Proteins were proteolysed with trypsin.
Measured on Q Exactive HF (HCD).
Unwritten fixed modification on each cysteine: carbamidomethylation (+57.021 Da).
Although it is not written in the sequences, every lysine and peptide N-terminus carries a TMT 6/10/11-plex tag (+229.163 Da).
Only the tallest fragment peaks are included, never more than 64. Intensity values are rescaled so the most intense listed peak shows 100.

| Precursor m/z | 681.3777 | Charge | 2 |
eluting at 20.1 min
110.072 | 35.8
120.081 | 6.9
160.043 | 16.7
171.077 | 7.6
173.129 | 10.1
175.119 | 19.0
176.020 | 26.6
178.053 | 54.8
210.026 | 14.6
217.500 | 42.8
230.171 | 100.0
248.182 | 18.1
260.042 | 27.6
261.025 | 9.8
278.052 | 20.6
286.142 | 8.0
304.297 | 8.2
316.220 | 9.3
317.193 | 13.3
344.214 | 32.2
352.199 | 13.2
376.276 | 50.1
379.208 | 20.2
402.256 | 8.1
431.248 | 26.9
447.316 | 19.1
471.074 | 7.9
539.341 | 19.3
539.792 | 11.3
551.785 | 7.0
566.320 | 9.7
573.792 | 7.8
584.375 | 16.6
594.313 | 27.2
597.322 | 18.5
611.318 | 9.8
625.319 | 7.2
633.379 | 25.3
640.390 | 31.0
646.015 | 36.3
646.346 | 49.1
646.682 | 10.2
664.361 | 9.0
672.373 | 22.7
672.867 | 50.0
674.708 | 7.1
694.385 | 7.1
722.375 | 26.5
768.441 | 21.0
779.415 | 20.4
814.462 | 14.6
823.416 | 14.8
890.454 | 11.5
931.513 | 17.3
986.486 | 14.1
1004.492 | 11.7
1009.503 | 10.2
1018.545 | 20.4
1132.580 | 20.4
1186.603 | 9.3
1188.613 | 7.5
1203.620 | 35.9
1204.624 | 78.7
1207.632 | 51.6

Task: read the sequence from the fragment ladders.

The precursor has m/z 681.3777 and charge 2+, which gives a neutral mass of 1360.741 Da.

Start at 19.018 (water plus a proton) and follow the y series from the C-terminus:
y1 376.276: +357.258 = K(+229.16)
y2 539.341: +163.065 = Y
y3 640.390: +101.049 = T
y4 768.441: +128.051 = Q
y5 931.513: +163.072 = Y
y6 1018.545: +87.032 = S
The last y ion falls 343.20 short of MH+, which corresponds to N with the terminal +229.16

Here is the b series, read from the N-terminus and starting from a proton (1.007):
b1 344.214: +343.207 = N with the terminal +229.16
b2 431.248: +87.034 = S
b3 594.313: +163.065 = Y
b4 722.375: +128.062 = Q
b5 823.416: +101.041 = T
b6 986.486: +163.070 = Y
Taking water and the last b ion from MH+ leaves 357.25 = K(+229.16)

The matched sequence, NSYQTYK, has a theoretical mass of 1360.739 Da.

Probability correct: 99%
Fragment ions: 230.171: whole tag; 316.220: a1; 344.214: b1; 376.276: y1; 431.248: b2; 539.341: y2; 566.320: a3; 594.313: b3; 640.390: y3; 672.373: p-H2O++; 672.867: p-NH3++; 722.375: b4; 768.441: y4; 823.416: b5; 931.513: y5; 986.486: b6; 1018.545: y6